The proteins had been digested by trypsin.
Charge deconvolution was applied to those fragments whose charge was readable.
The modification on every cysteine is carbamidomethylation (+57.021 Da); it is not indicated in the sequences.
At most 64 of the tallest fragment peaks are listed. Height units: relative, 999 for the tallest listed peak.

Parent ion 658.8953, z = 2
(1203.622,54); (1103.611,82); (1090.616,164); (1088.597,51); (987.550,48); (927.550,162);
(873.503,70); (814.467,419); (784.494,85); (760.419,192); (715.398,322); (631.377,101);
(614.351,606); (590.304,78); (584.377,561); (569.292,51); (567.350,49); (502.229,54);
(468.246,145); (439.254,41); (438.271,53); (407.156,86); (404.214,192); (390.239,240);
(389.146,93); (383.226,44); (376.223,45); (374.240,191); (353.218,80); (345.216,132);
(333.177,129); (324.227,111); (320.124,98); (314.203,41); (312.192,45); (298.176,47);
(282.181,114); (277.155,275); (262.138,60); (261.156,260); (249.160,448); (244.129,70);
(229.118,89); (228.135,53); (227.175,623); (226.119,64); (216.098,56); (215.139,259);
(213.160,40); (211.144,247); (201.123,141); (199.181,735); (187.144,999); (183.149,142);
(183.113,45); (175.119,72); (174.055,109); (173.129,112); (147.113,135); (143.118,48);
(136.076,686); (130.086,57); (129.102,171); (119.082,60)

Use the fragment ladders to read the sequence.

In neutral form, the 2+ precursor at m/z 658.8953 has a mass of 1315.776 Da.

From the C-terminus, the y series, with water plus one proton (19.018) as its origin:
y1 147.113: +128.095 = K
y2 262.138: +115.025 = D
y3 333.177: +71.039 = A
y4 404.214: +71.037 = A
y6 614.351: +210.137 = maybe L/I + P; order not shown
y7 715.398: +101.047 = T
y8 814.467: +99.069 = V
y9 927.550: +113.083 = L/I
y10 1090.616: +163.066 = Y
Interval from the last y ion to the full peptide (MH+): 226.17 = perhaps L/I + L/I

The b-ion series, read from the N-terminus, with a start of 1.007 (one proton):
b2 227.175: +226.168 = perhaps L/I + L/I
b3 390.239: +163.064 = Y

Putting the steps together: <gap 226.168>YLVT<gap 210.137>AADK. This is not a full sequence. Leu and Ile weigh the same, so both are written L.

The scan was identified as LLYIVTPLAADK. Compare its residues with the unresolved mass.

LL accounts for the 226.168 gap (calc. 226.168).
PL accounts for the 210.137 gap (calc. 210.137).
Whole peptide: calculated 1315.775 Da, measured 1315.776.

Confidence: 99%
Explained peaks: {"129.102": "y1-H2O", "130.086": "y1-NH3", "136.076": "immonium Y", "147.113": "y1", "173.129": "internal-VT-CO", "183.113": "internal-VT-H2O", "183.149": "internal-PL-CO", "199.181": "a2", "201.123": "internal-VT", "211.144": "internal-PL", "213.160": "internal-IV", "227.175": "b2", "244.129": "y2-H2O", "249.160": "internal-LY-CO", "262.138": "y2", "277.155": "internal-LY", "282.181": "internal-PLA", "298.176": "internal-VTP", "312.192": "internal-TPL", "333.177": "y3", "353.218": "internal-PLAA", "376.223": "internal-YIV", "383.226": "internal-TPLA", "390.239": "b3", "404.214": "y4", "468.246": "internal-PLAAD", "584.377": "b5-H2O", "614.351": "y6", "715.398": "y7", "814.467": "y8", "927.550": "y9", "1090.616": "y10"}